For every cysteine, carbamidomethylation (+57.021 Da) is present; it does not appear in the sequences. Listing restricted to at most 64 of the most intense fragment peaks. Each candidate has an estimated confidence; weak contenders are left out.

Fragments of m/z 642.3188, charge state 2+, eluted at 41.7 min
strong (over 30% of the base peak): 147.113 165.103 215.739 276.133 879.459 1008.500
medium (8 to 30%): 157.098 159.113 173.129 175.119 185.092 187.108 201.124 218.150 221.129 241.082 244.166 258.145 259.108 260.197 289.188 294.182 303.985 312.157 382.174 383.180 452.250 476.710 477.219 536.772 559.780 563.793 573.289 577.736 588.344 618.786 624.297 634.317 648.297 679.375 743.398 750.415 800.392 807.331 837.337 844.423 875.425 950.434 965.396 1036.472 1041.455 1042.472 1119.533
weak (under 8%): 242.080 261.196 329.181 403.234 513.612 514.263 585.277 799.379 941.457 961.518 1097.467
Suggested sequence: FQEEANIYAAK
Probability: 70%
Alternative assignments: FQEEANLYAAK [25%]
The I/L forms fit the peaks equally well.
Identified fragments under the best match:
y9	1008.50
b2	276.13
y1	147.11
y8	879.46
y7	750.42
y10-NH3	1119.53
b2-NH3	259.11
y10-H2O^2	559.78
y4	452.25
y2-NH3	201.12
y2	218.15
y6	679.38
y3	289.19

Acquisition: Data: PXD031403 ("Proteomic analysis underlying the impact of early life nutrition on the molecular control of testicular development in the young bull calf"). The sample is from Bos taurus. Holstein bull calves were fed a high or moderate plane of nutrition for the first 12 weeks of life. Testes parenchyma proteomes were compared to see how early life nutrition affects testicular development. Sample conditions: material: testes parenchyma. The peptides result from digestion with trypsin. Mass spectrometer: Q Exactive. Fragmentation method: HCD.